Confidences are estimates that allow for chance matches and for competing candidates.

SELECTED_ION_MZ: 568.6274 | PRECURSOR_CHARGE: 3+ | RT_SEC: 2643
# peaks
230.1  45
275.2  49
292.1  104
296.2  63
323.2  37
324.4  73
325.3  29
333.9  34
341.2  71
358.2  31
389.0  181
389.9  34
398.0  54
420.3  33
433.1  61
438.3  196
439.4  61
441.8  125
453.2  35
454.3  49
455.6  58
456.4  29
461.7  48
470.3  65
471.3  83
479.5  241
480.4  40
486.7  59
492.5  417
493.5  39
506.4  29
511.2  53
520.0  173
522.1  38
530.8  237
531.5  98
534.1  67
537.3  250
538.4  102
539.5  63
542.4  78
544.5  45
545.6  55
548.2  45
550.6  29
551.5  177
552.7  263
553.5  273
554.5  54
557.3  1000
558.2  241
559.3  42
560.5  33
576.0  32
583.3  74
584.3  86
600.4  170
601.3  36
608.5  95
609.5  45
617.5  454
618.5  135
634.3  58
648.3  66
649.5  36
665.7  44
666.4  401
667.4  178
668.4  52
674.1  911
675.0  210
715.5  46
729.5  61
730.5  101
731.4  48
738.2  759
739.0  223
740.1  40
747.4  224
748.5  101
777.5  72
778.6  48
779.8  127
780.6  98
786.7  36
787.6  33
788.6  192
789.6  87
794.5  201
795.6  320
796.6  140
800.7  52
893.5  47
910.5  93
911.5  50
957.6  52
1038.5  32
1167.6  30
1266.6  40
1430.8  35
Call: NDKIEFYQEVYKK
P(correct): 0.99
Modifications: none | Calculated mass: 1702.8566 Da | Precursor error: +2.2 ppm | Explained intensity: 57% | Precursor neutral mass: 1702.860 Da | Order taken from the database: none
Peaks accounted for: 230.1 b2+, 275.2 y2+, 341.2 b3-NH3+, 358.2 b3+, 420.3 y3-H2O+, 438.3 y3+, 439.4 y3+ iso1, 453.2 b4-H2O+, 454.3 b4-NH3+, 471.3 b4+, 479.5 y7++, 492.5 y11+++, 520.0 b8++ or b12+++, 530.8 y12+++, 537.3 y4+, 538.4 y4+ iso1, 552.7 y8++, 584.3 b9++, 600.4 b5+, 601.3 b5+ iso1, 608.5 y9-H2O++, 617.5 y9++, 648.3 y5-H2O+, 649.5 y5-H2O+ iso1, 666.4 y5+, 667.4 y5+ iso1, 674.1 y10++, 715.5 b11++, 738.2 y11++, 747.4 b6+, 748.5 b6+ iso1, 777.5 y6-NH3+, 778.6 y6-NH3+ iso1, 779.8 b12++, 794.5 y6+, 795.6 y12++, 893.5 b7-NH3+, 910.5 b7+, 911.5 b7+ iso1, 957.6 y7+, 1038.5 b8+, 1167.6 b9+, 1266.6 b10+

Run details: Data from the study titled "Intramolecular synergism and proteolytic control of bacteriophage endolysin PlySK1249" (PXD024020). Species listed for the study: Streptococcus agalactiae FSL S3-026 and Streptococcus dysgalactiae subsp. equisimilis SK1249. Proteins were proteolysed with trypsin. Fragment tolerance: 0.5 m/z.